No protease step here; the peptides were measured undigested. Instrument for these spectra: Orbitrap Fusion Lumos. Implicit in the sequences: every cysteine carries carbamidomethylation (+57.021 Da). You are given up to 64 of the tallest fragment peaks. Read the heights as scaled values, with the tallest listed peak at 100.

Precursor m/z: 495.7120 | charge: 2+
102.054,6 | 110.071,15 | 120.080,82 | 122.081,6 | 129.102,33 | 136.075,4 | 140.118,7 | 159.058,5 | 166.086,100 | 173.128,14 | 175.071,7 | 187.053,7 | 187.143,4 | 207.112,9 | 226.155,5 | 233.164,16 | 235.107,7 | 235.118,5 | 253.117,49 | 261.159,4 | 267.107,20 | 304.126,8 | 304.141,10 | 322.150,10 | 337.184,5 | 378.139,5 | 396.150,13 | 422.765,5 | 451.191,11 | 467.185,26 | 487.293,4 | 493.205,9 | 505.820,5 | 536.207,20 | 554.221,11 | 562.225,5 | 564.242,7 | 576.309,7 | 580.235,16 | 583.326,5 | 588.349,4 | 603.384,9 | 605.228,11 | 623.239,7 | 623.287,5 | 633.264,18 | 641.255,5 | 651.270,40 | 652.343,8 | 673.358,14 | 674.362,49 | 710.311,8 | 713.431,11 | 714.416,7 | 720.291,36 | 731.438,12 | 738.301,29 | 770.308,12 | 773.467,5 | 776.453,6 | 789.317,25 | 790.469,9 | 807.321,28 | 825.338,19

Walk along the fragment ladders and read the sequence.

Precursor (2+) at m/z 495.7120: neutral mass 989.409 Da.

b series, N-terminal end first, starting from the mass of a proton (1.007):
b 322.150: +321.143 = a gap of unknown composition
b 451.191: +129.041 = E
b 580.235: +129.044 = E
b 651.270: +71.035 = A
b 738.301: +87.031 = S
b 825.338: +87.037 = S
Gap between the last b ion and the whole peptide (MH+, less water): 147.07 = F

Partial sequence: (321.143 Da)EEASSF.

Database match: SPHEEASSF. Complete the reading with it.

SPH weighs 321.144, for the gap of 321.143.
Calculated mass 989.409 Da; observed 989.409 Da.

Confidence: near certain, 99%
Ions assigned:
immonium E: 102.05
immonium H: 110.07
immonium F: 120.08
y1: 166.09
int. SS: 175.07
y2-18: 235.11
int. PH: 235.12
y2: 253.12
int. HE: 267.11
b3-18: 304.14
b3: 322.15
int. HEE-18: 378.14
int. HEE: 396.15
b4: 451.19
int. HEEA: 467.19
int. PHEE: 493.21
b5-18: 562.23
int. PHEEA: 564.24
b5: 580.24
b6-18: 633.26
b6: 651.27
a7: 710.31
b7-18: 720.29
b7: 738.30
b8-18: 807.32
b8: 825.34